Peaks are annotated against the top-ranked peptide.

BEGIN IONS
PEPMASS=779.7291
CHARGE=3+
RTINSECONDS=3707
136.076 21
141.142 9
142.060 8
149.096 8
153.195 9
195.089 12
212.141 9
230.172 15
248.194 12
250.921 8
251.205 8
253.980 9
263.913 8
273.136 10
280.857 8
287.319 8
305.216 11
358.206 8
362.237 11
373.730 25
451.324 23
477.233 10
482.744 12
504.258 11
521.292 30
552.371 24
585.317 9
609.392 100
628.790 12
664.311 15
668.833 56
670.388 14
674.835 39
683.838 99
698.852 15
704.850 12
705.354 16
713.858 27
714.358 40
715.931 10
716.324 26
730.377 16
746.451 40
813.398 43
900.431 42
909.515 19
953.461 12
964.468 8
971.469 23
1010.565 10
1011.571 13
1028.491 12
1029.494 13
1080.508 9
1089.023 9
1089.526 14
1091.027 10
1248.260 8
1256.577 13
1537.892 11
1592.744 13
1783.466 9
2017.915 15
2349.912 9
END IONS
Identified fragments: immonium Y at 136.076 | intact tag at 305.216 | y4^2 at 373.730 | y1 at 451.324 | b2 at 521.292 | y2 at 552.371 | y3 at 609.392 | y4 at 746.451 | b4 at 813.398 | b5 at 900.431 | y5 at 909.515 | b6-H2O at 953.461 | b6 at 971.469 | y6 at 1010.565 | b7 at 1028.491 | b7 isotope at 1029.494 | b9 at 1256.577
Proposed peptide: [TMTpro]-TDYESAGNNATYHGTK[TMTpro] [0.99]
PTMs: a TMTpro tag on the N-terminus and a TMTpro tag on K16
Chemical formula: C88[13C]14H155N23[15N]4O35
Mass error: +5.3 ppm
Explained intensity: 39%
Species: Mus musculus

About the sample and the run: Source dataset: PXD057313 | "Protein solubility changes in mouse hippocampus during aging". Species of origin: Mus musculus. The sample: run type: fraction series; material: hippocampus; fraction: 34. The sample was digested using trypsin. Acquisition details: instrument Orbitrap Exploris 480, fragmentation HCD.